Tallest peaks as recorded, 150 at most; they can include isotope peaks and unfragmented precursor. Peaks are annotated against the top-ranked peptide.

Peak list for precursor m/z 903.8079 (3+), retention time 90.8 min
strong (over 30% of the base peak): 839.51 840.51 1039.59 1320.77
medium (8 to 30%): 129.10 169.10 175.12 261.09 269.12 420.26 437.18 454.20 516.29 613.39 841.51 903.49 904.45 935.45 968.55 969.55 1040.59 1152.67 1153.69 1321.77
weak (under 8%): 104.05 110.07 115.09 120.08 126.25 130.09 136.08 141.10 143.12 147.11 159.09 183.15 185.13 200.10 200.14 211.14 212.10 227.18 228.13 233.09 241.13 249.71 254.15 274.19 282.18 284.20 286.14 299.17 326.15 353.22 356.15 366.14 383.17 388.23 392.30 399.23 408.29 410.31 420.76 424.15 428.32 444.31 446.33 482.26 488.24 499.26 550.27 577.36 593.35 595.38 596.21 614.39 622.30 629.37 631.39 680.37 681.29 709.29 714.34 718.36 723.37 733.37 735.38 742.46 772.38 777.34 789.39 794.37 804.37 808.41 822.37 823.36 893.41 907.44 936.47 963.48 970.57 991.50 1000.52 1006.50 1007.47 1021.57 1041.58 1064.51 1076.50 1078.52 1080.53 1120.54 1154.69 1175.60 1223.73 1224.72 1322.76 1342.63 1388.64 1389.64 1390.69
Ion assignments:
175.12 y(1) +R
274.19 y(2) +V
388.23 y(3) +N
516.29 y(4) +Q
629.37 y(5) +I
742.46 y(6) +L
839.51 y(7) +P
420.26 y(7)²⁺
968.55 y(8) +E
1039.59 y(9) +A
1152.67 y(10) +L
1320.77 y(12) +PA
261.09 b(2) +ME
424.15 b(3) +Y
596.21 b(5) +DG
709.29 b(6) +I
822.37 b(7) +L
935.45 b(8) +I
1006.50 b(9) +A
1120.54 b(11) +GG
1388.64 b(14) +PGN
499.26 y(4)-NH3
1021.57 y(9)-H2O
804.37 b(7)-H2O
233.09 a(2)
681.29 a(6)
141.10 int. PA-CO
169.10 int. PA
183.15 int. PL-CO
185.13 int. IA
211.14 int. PL
212.10 int. NP
227.18 int. IL
269.12 int. PGN
282.18 int. PAL
284.20 int. GIL
286.14 int. DGI
299.17 int. IAGG
326.15 int. GPGN
353.22 int. PALA
399.23 int. DGIL
482.26 int. PALAE
104.05 imm(M)
136.08 imm(Y)
420.76 y(7)²⁺ 13C
840.51 y(7) 13C
841.51 y(7) 13C2
969.55 y(8) 13C
1040.59 y(9) 13C
1321.77 y(12) 13C
1322.76 y(12) 13C2
1389.64 b(14) 13C
Candidate sequences: {"MEYDGILIAGGPGNPALAEPLIQNVR via the M+1 peak": 0.90}
Formula: C120H194N32O37S
Monoisotopic mass: 2707.4003 Da
Explained intensity: 66%
From protein: Carbamoyl-phosphate synthase [ammonia], mitochondrial (CPS1, P31327)
Residues: 254-279
Species: Homo sapiens

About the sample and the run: The sample comes from Homo sapiens. Experimental condition: material: liver tissue; method: LC-MS/MS, Q Exactive HF. Proteins were proteolysed with trypsin. Fragmentation | HCD.